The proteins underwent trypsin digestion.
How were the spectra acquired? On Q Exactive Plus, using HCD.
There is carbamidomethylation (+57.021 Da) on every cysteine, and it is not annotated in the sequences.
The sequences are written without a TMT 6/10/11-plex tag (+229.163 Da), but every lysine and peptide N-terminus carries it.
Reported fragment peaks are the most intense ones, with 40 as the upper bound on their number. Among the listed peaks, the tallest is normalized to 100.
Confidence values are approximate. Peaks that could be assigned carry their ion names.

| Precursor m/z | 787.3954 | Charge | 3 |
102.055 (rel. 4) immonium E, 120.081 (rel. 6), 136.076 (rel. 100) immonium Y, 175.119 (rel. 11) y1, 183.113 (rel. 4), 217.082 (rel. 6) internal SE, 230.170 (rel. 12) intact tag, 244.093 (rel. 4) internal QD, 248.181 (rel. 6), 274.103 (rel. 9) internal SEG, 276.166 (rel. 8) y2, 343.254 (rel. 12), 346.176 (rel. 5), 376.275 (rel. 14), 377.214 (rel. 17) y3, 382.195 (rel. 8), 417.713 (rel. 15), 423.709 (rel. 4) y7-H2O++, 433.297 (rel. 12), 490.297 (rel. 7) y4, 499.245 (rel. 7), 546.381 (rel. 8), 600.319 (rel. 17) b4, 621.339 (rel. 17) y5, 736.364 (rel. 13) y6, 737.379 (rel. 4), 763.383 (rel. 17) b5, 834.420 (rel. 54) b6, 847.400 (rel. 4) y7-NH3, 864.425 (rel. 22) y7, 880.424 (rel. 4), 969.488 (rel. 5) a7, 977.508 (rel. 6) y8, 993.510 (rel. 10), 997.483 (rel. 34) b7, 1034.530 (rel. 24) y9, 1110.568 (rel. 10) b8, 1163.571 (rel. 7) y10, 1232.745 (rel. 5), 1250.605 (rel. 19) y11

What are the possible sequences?
GPSEYAYLSEGIQDMLTTR (99%)

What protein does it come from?
VCBS repeat-containing protein (E8L03_15220, A0ABX6NKH0), residues 40 to 58 (shared; other genes: 1).